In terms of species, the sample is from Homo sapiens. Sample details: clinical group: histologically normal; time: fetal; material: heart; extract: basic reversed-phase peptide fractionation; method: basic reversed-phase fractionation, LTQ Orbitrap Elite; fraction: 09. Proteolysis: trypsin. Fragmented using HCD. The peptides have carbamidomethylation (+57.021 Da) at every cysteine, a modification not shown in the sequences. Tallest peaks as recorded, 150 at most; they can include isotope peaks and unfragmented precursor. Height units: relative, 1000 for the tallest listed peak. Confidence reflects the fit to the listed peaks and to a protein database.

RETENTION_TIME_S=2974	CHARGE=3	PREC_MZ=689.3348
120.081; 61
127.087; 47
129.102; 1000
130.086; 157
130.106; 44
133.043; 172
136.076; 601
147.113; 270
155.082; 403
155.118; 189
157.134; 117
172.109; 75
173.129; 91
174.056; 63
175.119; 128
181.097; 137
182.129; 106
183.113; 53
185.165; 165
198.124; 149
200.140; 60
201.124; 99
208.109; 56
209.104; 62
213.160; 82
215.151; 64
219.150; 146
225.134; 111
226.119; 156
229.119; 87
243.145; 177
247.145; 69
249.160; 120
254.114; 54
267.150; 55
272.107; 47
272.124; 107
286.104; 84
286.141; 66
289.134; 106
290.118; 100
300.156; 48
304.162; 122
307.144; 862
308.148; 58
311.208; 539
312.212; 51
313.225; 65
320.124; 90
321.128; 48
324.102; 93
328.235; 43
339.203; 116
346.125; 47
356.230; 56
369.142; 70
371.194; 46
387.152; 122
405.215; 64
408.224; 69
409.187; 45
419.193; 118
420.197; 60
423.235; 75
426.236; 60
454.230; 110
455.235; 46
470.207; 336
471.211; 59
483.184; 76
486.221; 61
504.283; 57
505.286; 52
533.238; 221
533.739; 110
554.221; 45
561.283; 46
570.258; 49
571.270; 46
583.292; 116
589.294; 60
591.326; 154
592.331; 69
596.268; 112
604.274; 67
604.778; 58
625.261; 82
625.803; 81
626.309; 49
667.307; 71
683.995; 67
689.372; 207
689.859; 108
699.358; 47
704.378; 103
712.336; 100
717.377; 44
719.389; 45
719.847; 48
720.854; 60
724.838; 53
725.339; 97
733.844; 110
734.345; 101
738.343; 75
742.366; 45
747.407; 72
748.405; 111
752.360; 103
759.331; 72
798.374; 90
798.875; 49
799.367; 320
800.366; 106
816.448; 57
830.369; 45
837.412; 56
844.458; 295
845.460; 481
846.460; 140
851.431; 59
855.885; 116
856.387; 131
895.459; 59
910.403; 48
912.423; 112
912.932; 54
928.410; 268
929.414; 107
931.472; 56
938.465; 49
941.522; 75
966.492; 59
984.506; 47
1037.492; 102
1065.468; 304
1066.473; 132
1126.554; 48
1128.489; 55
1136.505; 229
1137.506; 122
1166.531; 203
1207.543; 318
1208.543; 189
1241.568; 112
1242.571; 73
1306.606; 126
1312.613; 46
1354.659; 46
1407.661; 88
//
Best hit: [Carbamyl]-KALDSTTVAAHESEIYCK - 99%
Modified residues: carbamylation on the N-terminus
Chemical formula: C87H140N24O32S
Calculated monoisotopic mass: 2064.9786 Da
Error: +1.9 ppm
Share of listed intensity explained: 53%
Source protein: Cysteine and glycine-rich protein 3 (CSRP3, P50461)
Position in protein: 42-59
Residues whose order the peaks leave open: S5-T6
Peaks accounted for: 129.102 -> y1-H2O, 307.144 -> y2, 136.076 -> Imm-Y, 470.207 -> y3, 799.367 -> y6, 1207.543 -> y10, 1065.468 -> y8, 147.113 -> y1, 928.410 -> y7, 1136.505 -> y9, 533.238 -> y8++, 1208.543 -> y10 isotope, 243.145 -> b2, 133.043 -> Imm-C(cam), 130.086 -> y1-NH3, 226.119 -> b2-NH3, 1066.473 -> y8 isotope, 856.387 -> y15++ isotope, 1306.606 -> y11, 1137.506 -> y9 isotope, 583.292 -> y4, 855.885 -> y15++, 339.203 -> b3-NH3, 912.423 -> y16++, 225.134 -> b2-H2O, 533.739 -> y8++ isotope, 733.844 -> b14-NH3++, 454.230 -> b4-NH3, 929.414 -> y7 isotope, 289.134 -> y2-H2O, 800.366 -> y6 isotope, 734.345 -> b14-NH3++ isotope, 290.118 -> y2-NH3, 712.336 -> y5, 201.124 -> int(TV), 324.102 -> int(YC), 173.129 -> int(TV-CO), 798.374 -> y14++, 1407.661 -> y12, 229.119 -> int(LD), 625.803 -> b12-NH3++, 483.184 -> int(HESE), 172.109 -> b1, 604.274 -> y10++, 215.151 -> a2, 209.104 -> int(AH), 471.211 -> y3 isotope, 308.148 -> y2 isotope, 604.778 -> y10++ isotope, 356.230 -> b3, 912.932 -> y16++ isotope, 183.113 -> int(TV-H2O), 626.309 -> b12-NH3++ isotope, 798.875 -> y14++ isotope, 910.403 -> y7-H2O, 300.156 -> int(ALD), 346.125 -> int(ESE), 984.506 -> b10-NH3, 455.235 -> b4-NH3 isotope, 1354.659 -> b13, 561.283 -> b11-NH3++, 409.187 -> int(AAHE), 130.106 -> y1-H2O isotope, 328.235 -> a3